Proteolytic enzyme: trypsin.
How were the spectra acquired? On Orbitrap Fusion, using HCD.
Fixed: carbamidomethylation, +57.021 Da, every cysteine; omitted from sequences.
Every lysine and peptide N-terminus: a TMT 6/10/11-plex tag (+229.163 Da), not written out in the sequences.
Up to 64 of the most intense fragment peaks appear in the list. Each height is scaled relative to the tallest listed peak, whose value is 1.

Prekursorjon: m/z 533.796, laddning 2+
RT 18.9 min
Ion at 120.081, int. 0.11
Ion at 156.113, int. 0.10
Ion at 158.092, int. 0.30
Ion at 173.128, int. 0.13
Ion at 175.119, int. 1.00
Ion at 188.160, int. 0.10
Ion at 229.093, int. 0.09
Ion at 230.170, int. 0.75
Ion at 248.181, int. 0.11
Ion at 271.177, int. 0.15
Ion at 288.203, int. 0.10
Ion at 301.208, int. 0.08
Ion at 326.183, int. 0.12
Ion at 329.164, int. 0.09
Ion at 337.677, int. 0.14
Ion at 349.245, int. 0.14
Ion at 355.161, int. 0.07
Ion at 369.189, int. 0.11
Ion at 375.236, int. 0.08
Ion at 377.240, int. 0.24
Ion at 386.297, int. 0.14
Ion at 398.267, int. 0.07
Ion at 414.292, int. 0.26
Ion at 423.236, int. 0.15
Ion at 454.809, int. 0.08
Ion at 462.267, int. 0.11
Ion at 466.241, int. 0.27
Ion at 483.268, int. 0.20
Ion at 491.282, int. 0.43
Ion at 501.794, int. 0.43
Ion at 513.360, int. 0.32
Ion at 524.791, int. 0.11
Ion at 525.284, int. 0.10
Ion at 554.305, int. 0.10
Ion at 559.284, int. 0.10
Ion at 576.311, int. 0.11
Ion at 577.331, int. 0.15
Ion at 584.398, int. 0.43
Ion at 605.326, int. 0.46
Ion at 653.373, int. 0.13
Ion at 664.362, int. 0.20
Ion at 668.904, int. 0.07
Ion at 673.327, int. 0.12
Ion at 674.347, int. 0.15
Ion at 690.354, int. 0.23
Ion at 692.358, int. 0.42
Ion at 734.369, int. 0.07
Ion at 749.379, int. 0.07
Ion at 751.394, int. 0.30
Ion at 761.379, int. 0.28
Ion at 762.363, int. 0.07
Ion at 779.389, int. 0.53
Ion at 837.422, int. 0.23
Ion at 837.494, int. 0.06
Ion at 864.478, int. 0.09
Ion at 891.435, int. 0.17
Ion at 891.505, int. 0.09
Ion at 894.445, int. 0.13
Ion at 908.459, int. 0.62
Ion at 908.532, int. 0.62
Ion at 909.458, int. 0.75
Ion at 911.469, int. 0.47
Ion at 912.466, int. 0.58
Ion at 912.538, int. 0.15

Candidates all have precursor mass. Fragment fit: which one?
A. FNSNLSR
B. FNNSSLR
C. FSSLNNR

FNNSSLR, labeled B.

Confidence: 0.99
Labelled peaks: y1 175.12, tag ion 230.17, b5 779.39, b3 605.33, b2 491.28, b4 692.36, a5 751.39, y1-NH3 158.09, b5-H2O 761.38, b1 377.24, y6 690.35, a4 664.36, a3 577.33, b4-H2O 674.35, y2-NH3 271.18, a1 349.25, y6-NH3 673.33, y4 462.27, imm. F 120.08, precursor-H2O^2 524.79, y5 576.31, y5-NH3 559.28, y2 288.20, precursor-NH3^2 525.28, y3 375.24, b5-NH3 762.36